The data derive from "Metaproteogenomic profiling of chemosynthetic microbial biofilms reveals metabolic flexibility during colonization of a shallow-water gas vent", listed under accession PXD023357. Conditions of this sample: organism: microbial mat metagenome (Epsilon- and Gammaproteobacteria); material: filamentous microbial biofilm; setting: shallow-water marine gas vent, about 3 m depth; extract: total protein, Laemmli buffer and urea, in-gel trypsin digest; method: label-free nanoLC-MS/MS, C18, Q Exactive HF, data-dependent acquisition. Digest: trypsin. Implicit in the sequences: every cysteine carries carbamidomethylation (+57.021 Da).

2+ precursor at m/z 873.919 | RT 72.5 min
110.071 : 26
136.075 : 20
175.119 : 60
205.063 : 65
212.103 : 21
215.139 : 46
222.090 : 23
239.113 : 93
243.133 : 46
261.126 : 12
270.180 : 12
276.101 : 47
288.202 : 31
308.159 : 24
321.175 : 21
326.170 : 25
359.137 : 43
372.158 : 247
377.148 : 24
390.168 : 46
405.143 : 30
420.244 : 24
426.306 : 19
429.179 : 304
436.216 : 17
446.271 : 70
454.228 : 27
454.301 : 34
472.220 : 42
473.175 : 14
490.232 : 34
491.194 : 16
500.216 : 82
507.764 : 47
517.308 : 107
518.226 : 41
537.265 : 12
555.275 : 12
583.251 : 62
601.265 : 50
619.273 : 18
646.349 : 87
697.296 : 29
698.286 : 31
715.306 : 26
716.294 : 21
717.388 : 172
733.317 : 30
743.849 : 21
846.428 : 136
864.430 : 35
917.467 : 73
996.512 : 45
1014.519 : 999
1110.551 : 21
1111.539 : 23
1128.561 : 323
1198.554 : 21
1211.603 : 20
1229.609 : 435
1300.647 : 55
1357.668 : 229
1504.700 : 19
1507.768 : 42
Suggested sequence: unassigned